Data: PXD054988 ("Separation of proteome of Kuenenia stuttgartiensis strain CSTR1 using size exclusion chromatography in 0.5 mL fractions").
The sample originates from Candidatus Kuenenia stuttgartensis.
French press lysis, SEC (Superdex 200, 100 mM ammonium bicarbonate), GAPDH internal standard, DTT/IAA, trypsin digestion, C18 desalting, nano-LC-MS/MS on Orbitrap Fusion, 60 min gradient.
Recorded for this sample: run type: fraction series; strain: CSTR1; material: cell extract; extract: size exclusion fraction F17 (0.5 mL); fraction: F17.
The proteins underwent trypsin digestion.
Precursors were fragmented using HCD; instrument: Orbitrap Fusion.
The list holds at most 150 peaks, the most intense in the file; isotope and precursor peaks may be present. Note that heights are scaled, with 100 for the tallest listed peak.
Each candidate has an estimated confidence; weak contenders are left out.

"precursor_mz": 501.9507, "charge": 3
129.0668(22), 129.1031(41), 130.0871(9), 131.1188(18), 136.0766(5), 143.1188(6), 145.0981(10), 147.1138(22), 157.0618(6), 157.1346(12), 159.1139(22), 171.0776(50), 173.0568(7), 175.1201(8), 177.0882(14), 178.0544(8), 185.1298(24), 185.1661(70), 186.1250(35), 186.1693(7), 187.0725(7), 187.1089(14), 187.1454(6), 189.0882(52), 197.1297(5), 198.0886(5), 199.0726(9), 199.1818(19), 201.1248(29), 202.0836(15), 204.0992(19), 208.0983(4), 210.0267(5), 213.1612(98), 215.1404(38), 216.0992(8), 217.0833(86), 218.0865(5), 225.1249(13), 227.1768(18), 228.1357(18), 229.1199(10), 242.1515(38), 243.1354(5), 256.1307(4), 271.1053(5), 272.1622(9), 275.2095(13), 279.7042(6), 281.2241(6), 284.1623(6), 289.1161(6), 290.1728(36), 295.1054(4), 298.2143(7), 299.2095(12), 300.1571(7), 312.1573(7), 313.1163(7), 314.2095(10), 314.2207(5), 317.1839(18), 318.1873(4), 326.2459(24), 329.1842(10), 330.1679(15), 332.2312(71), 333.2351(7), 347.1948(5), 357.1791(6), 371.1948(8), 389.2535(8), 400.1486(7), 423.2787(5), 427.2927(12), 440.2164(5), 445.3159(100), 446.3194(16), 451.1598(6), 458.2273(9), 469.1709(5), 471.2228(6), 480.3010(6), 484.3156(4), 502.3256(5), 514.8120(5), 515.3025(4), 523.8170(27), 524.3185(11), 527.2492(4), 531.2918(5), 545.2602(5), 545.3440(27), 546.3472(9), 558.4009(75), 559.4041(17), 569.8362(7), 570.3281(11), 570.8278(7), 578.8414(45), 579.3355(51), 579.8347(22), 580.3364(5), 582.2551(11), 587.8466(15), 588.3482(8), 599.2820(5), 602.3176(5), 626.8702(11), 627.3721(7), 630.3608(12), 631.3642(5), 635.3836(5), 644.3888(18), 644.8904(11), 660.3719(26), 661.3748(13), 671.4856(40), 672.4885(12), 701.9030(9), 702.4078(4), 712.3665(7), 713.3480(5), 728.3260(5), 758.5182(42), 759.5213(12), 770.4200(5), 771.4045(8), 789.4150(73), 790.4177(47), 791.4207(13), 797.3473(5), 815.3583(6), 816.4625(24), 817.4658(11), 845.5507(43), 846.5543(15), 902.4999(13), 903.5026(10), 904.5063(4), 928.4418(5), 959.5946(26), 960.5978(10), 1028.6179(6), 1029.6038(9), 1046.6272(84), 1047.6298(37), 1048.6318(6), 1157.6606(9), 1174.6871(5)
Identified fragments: y1-H2O at 129.10; y1-NH3 at 130.09; y1 at 147.11; internal GK at 186.13; a2 at 189.09; internal QS-H2O at 198.09; b2-H2O at 199.07; internal LI-CO at 199.18; internal SL at 201.12; internal SN at 202.08; internal QS at 216.10; b2 at 217.08; b2 isotope at 218.09; internal LI at 227.18; internal DL at 229.12; internal LQ at 242.15; internal SNS-H2O at 271.11; y2 at 275.21; y5 2+ at 279.70; internal SNS at 289.12; internal IGK at 299.21; b3-H2O at 312.16; internal SLI at 314.21; y3-H2O at 314.22; internal LQS at 329.18; b3 at 330.17; y3 at 332.23; y3 isotope at 333.24; internal DLQ at 357.18; y8 2+ at 423.28; internal SLII at 427.29; b4-H2O at 440.22; y4 at 445.32; y4 isotope at 446.32; b4 at 458.23; y9 2+ at 480.30; y10-H2O 2+ at 514.81; y10-NH3 2+ at 515.30; y10 2+ at 523.82; y10 2+ isotope at 524.32; b5-H2O at 527.25; b5 at 545.26; y5 at 558.40; y5 isotope at 559.40; y11-H2O 2+ at 578.84; y11-NH3 2+ at 579.34; y11-NH3 2+ isotope at 579.83; y11-NH3 2+ 2nd isotope at 580.34; y11 2+ at 587.85; y11 2+ isotope at 588.35; y12-H2O 2+ at 635.38; y12 2+ at 644.39; y12 2+ isotope at 644.89; y6 at 671.49; y6 isotope at 672.49; y13 2+ at 701.90; y13 2+ isotope at 702.41; b7-H2O at 728.33; y7 at 758.52; y7 isotope at 759.52; b8-H2O at 815.36; y8 at 845.55; y8 isotope at 846.55; b9-H2O at 928.44; y9 at 959.59; y9 isotope at 960.60; y10-H2O at 1028.62; y10-NH3 at 1029.60; y10 at 1046.63; y10 isotope at 1047.63; y10 2nd isotope at 1048.63; y11-NH3 at 1157.66; y11 at 1174.69
Candidate: TDLQSNSSLIIGKK (99%)
Elemental formula: C64H114N18O23
Calculated mass: 1502.8304 Da
Error: -0.1 ppm
Cleavages seen: 13 of 13
Source protein: Putative tetracenomycin polyketide synthesis 8-O-methyltransferase (tcmO, Q1Q4M5)
Location: 320-333
Protein's organism: Kuenenia stuttgartiensis
Measured neutral mass: 1502.830 Da
Order not fixed by the main ion series: none